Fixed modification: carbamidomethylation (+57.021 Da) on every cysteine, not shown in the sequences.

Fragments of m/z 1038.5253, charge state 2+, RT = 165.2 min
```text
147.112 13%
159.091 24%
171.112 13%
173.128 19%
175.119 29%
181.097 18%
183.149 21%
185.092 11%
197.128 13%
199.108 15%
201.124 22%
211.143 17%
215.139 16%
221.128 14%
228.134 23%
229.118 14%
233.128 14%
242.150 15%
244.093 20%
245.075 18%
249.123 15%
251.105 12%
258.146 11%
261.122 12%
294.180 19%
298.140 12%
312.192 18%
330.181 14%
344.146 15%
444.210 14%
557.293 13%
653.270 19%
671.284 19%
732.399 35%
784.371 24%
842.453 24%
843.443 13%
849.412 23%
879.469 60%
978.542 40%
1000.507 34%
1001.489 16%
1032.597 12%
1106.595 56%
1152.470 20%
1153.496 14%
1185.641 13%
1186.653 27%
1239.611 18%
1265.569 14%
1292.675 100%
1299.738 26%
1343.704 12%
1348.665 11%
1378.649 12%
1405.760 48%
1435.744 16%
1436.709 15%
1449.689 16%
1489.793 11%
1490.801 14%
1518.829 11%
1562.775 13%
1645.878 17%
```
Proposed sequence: DEDPTLLWQVFGSATGLAR (99%)
Mods: none; Elemental formula: C93H142N24O30; Theoretical neutral mass: 2075.0324 Da; Intensity explained: 39%; Backbone bonds with an ion: 8 of 18; Organism: Mus musculus; Observed mass: 2075.036 Da; Order not fixed by the main ion series: D1-E2, D3-L6, G12-A18
Labelled peaks: imm. W (159.091), y1 (175.119), int(GLA) (242.150), b2 (245.075), int(PTL-18) (294.180), int(PTL) (312.192), b6 (671.284), y8 (732.399), b7 (784.371), y9 (879.469), y10 (978.542), y11 (1106.595), y12 (1292.675), y13 (1405.760)

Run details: Species of origin: Mus musculus. Conditions of this sample: genotype: wild type. The proteins were cleaved with trypsin. Fragmentation: HCD; instrument: Q Exactive Plus.